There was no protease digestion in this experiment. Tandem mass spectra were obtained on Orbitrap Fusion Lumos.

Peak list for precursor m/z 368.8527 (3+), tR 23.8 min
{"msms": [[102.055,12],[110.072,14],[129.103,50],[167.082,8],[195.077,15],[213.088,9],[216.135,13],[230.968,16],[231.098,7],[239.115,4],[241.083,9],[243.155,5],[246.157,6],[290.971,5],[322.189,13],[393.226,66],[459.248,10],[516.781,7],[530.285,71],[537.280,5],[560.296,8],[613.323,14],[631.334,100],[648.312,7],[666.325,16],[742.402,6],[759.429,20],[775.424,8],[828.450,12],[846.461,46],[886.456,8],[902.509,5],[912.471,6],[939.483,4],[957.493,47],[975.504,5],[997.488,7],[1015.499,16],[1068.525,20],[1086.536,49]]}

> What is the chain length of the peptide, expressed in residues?
Number of residues: 9.

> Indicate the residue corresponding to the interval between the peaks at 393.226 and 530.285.
A difference of 137.059 is observed; it matches histidine (H), residue mass 137.059.

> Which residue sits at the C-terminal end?
A, that is, alanine.

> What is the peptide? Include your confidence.
1) EESKTHFRA (near certain)

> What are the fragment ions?
| m/z | ion |
|---|---|
| 102.055 | a1 |
| 110.072 | immonium H |
| 216.135 | SK internal |
| 231.098 | a2 |
| 239.115 | TH internal |
| 241.083 | b2-H2O |
| 246.157 | y2 |
| 393.226 | y3 |
| 530.285 | y4 |
| 613.323 | y5-H2O |
| 631.334 | y5 |
| 742.402 | y6-NH3 |
| 759.429 | y6 |
| 828.450 | y7-H2O |
| 846.461 | y7 |
| 957.493 | y8-H2O |
| 975.504 | y8 |
| 997.488 | b8-H2O |
| 1015.499 | b8 |

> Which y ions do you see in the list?
y2, y3, y4, y5, y6, y7 and y8.

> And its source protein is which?
45 kDa calcium-binding protein (SDF4, Q9BRK5), residues 140 to 148.

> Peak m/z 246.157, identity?
The m/z 246.157 peak is y2, meaning the last 2 residues (RA), charge 1+.

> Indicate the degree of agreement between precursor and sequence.
Expected m/z 368.8526; deviation +0.3 ppm.